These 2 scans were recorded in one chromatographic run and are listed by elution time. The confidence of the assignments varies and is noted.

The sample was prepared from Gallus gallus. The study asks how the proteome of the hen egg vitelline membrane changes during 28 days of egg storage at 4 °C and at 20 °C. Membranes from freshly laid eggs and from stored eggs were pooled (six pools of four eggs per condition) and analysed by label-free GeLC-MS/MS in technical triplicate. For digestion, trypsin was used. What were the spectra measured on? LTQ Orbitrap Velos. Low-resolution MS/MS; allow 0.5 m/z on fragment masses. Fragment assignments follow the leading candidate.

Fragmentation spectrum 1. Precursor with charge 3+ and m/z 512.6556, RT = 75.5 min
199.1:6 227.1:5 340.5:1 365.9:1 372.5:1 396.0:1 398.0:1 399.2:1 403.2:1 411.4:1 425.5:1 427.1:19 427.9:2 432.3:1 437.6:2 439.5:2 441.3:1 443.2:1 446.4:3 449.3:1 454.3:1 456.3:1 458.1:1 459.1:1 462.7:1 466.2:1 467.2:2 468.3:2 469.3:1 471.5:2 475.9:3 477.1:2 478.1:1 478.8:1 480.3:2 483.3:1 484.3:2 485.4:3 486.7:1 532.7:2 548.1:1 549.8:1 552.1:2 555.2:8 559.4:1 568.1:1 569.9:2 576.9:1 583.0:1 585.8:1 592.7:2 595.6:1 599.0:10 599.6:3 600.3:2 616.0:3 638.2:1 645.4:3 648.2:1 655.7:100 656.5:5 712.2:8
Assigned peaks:
y3 +IE(cam)K 446.4
y8 2+ 471.5
y10 2+ +VR 599.0
y11 2+ +L 655.7
y12 2+ +L 712.2
b2 +LL 227.1
b4 +LV 439.5
Sequences that fit:
- LLLVRPEGVLIE(cam)K [0.55]
- LLLVRPE(cam)GVLIEK [0.10]
- LLLVRPEGVLIEK(cam) [0.05]
- something else [0.30]
Too few site-determining ions to place the modification firmly.

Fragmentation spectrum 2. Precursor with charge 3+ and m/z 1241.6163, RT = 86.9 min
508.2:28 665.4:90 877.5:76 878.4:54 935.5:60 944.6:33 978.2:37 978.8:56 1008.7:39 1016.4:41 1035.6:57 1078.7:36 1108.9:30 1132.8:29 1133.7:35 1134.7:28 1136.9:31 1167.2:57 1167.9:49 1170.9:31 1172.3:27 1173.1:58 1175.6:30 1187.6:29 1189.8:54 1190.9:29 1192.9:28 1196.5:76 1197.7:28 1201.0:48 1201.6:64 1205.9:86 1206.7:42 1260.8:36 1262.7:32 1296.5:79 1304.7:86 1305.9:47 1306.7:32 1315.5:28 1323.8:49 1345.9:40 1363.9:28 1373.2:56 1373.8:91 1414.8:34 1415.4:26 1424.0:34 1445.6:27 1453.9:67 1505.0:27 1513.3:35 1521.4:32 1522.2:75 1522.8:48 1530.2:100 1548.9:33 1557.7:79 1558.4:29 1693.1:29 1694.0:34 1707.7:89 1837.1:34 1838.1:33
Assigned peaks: no ion series assigned
Sequences that fit: not identified